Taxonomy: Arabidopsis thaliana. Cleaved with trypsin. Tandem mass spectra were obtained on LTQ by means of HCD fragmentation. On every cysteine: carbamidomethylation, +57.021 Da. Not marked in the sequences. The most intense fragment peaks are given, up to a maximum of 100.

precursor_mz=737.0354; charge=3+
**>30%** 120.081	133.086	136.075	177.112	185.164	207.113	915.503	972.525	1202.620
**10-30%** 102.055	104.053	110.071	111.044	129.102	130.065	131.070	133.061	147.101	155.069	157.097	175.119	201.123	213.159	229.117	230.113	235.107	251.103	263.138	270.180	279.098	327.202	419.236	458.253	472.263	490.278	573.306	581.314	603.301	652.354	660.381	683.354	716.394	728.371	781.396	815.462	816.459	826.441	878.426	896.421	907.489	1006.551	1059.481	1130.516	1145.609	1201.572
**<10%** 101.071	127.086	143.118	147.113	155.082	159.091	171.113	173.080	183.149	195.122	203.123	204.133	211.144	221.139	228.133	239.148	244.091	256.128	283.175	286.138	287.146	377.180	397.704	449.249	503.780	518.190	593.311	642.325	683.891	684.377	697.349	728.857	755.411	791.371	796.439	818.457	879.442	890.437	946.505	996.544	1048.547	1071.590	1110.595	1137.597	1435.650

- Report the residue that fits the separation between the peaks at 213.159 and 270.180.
  Spacing 57.021 -> glycine (G), residue mass 57.021.

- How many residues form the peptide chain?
  Its length is 20 residues.

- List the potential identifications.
  LVGLDYLSFAAYDEAPATHR
Reliability: very high
Next best: none in contention

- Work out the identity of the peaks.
  y1 175.12
y3^2 207.11
y5 581.31
y6 652.35
y7 781.40
y8 896.42
y9 1059.48
y10 1130.52
y11 1201.57
y13 1435.65
b2 213.16
b3 270.18
y8-H2O 878.43
a2 185.16
int. GLD 286.14
int. SFAA 377.18
imm E 102.06
imm H 110.07
imm F 120.08
imm Y 136.08

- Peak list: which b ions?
  b2 and b3.